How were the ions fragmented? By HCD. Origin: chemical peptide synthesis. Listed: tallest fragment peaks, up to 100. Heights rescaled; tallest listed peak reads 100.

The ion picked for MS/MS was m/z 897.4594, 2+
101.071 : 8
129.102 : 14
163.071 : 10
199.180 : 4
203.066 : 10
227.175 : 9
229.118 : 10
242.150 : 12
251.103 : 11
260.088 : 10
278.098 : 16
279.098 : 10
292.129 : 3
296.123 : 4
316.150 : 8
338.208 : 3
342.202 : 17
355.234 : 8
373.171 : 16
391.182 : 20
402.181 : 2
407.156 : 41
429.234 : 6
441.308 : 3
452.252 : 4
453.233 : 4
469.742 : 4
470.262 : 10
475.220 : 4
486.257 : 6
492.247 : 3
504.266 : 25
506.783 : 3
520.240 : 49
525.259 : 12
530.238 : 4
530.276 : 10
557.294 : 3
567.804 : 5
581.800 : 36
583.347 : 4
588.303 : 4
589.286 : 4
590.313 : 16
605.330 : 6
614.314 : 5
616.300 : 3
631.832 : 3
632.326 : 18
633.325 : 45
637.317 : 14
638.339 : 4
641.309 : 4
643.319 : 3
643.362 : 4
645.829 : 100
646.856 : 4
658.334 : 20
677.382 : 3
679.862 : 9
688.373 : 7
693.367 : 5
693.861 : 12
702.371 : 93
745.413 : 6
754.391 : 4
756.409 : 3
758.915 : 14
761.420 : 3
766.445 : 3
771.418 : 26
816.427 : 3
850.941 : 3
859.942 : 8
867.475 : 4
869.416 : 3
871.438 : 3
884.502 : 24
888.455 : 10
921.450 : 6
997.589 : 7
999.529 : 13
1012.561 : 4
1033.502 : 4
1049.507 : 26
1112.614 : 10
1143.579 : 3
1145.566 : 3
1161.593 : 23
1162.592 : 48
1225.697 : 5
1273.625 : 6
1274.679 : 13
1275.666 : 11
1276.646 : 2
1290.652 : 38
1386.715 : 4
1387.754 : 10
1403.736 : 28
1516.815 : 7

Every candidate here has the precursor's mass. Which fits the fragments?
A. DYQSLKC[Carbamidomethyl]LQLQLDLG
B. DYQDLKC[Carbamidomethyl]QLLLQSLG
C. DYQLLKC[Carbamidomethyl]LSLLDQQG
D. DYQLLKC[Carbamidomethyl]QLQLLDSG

D, i.e. DYQLLKC[Carbamidomethyl]QLQLLDSG.

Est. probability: 99%
Peak labels:
163.071  y2
278.098  y3
391.182  y4
504.266  y5
632.326  y6
745.413  y7
1033.502  y9
1161.593  y10
1274.679  y11
1387.754  y12
279.098  b2
407.156  b3
520.240  b4
633.325  b5
761.420  b6
921.450  b7
1049.507  b8
525.259  b8^2
1162.592  b9
581.800  b9^2
1290.652  b10
645.829  b10^2
1403.736  b11
702.371  b11^2
1516.815  b12
758.915  b12^2
816.427  b13^2
859.942  b14^2
260.088  y3-H2O
373.171  y4-H2O
486.257  y5-H2O
614.314  y6-H2O
1143.579  y10-H2O
616.300  b5-NH3
1145.566  b9-NH3
1273.625  b10-NH3
637.317  b10-NH3^2
1386.715  b11-NH3
693.367  b11-H2O^2
693.861  b11-NH3^2
850.941  b14-H2O^2
251.103  a2
492.247  a4
605.330  a5
888.455  precursor-H2O^2
199.180  int. LL-CO
203.066  int. DS
227.175  int. LL
229.118  int. LD
242.150  int. QL
292.129  int. YQ
316.150  int. LDS
342.202  int. LLD
355.234  int. QLL
402.181  int. C[Carbamidomethyl]QL
429.234  int. LLDS
470.262  int. QLLD
530.238  int. C[Carbamidomethyl]QLQ
530.276  int. LKC[Carbamidomethyl]Q
101.071  imm Q